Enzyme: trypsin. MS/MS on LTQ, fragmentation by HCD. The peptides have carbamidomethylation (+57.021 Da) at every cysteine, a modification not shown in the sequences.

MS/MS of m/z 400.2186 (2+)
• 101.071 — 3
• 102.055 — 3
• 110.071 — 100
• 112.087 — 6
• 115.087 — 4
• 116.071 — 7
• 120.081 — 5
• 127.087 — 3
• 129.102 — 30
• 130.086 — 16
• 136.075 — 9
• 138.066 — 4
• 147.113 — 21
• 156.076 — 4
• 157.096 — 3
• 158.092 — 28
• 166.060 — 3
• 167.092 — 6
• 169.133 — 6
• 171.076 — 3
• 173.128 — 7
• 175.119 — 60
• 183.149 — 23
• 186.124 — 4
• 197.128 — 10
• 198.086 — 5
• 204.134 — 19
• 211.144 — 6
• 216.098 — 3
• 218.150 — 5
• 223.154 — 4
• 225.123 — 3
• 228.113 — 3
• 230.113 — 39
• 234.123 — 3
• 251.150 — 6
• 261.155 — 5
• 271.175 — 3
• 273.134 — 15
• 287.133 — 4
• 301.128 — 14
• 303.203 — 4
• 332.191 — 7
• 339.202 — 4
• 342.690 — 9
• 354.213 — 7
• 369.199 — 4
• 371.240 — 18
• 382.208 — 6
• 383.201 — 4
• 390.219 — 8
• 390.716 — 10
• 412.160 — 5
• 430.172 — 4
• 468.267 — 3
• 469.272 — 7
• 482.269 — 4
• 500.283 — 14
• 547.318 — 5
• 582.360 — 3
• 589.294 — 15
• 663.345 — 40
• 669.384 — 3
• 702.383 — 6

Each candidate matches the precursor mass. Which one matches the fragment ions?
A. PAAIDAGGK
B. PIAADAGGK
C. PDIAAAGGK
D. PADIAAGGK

It is B, PIAADAGGK. b and y ions matched: 5 for A, 7 for B, 5 for C and 5 for D.

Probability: 99%
Fragment ions: 129.10 y1-H2O, 130.09 y1-NH3, 147.11 y1, 183.15 a2, 186.12 y2-H2O, 204.13 y2, 211.14 b2, 261.16 y3, 332.19 y4, 342.69 y8-H2O^2, 589.29 y7, 702.38 y8